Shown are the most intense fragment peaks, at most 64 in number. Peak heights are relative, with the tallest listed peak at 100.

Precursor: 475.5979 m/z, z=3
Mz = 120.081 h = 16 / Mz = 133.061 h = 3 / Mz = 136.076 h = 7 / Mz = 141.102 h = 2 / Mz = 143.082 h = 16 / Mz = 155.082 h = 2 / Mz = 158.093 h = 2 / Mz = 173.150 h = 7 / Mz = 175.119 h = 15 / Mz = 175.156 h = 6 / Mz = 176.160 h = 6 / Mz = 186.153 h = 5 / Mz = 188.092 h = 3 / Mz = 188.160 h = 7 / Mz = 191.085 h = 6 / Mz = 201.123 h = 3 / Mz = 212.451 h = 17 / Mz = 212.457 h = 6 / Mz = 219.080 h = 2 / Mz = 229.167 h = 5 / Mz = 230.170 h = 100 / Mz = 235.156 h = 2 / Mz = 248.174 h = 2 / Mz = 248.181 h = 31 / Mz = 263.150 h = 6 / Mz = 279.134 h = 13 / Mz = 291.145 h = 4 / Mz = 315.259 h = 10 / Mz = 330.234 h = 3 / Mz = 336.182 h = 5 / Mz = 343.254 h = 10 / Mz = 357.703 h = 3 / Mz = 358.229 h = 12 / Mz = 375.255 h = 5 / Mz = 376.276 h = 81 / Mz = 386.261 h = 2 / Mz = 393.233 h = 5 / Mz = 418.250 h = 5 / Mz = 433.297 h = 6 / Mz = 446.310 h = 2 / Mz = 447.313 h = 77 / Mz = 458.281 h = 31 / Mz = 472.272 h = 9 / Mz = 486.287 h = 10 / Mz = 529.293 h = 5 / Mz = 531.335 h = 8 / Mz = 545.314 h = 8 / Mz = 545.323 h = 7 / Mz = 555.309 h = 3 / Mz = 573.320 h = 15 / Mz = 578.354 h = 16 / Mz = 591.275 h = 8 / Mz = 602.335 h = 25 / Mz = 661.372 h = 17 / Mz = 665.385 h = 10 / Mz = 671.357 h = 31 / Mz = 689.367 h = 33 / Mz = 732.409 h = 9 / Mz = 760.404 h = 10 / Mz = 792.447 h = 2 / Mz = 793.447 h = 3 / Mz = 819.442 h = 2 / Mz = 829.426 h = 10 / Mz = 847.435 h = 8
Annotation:
191.085	internal SM-CO
219.080	internal SM
230.170	whole tag
315.259	a1
343.254	b1
376.276	y1
447.313	y2
458.281	b2
545.314	b3
578.354	y3
602.335	b4
661.372	a5
665.385	y4
671.357	b5-H2O
689.367	b5
732.409	a6
760.404	b6
819.442	a7
829.426	b7-H2O
847.435	b7
Putative peptide: [TMT6plex]-LDSGSASMAK[TMT6plex]
Confidence in the match: 99%
Formula: C54[13C]8H107N13[15N]2O20S
Calculated mass: 1423.7747 Da
Matched intensity: 62%
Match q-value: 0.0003
From protein: Long-chain specific acyl-CoA dehydrogenase, mitochondrial (Acadl, P51174)
Residues the ladder does not order: none

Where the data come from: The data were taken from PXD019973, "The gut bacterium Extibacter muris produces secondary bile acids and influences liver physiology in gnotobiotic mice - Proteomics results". Sample source (organism): Mus musculus. Digestion of the proteins employed trypsin. The instrument used was Q Exactive HF.